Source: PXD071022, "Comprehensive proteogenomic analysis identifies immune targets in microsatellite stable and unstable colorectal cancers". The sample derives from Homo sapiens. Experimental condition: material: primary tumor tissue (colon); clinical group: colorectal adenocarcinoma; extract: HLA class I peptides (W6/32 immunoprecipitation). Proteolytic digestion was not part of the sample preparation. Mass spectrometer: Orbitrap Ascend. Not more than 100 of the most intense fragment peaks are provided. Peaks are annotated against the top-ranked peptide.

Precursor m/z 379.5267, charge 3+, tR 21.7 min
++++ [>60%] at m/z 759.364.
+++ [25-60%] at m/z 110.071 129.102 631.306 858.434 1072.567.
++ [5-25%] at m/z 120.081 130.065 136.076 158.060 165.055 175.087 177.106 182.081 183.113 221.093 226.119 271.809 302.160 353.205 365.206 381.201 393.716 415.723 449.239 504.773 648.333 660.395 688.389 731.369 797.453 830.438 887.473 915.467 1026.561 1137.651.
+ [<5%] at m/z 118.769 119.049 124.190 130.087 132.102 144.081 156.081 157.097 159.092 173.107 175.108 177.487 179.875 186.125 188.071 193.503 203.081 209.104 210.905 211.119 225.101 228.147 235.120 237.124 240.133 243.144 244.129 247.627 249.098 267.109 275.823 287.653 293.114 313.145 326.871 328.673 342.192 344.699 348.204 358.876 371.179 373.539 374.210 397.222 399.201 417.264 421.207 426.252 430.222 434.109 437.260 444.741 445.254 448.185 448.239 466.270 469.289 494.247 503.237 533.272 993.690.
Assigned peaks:
y1: 132.102
y8^2: 533.272
b2: 228.147
b3: 365.206
b4: 494.247
b4^2: 247.627
b5: 631.306
b6: 759.364
b7: 858.434
b8^2: 503.237
b2-17: 211.119
b6-18^2: 371.179
b7-17^2: 421.207
a6: 731.369
a7: 830.438
Imm-H: 110.071
Sequences that fit:
1) ARHEHQVM(ox)L (0.99)
Chemical formula: C47H77N17O14S; Monoisotopic mass: 1135.5557 Da; Precursor error: +2.3 ppm; Matched intensity: 36%; Bonds covered: 8 of 8; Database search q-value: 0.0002; Species: Homo sapiens; Residues the ladder does not order: none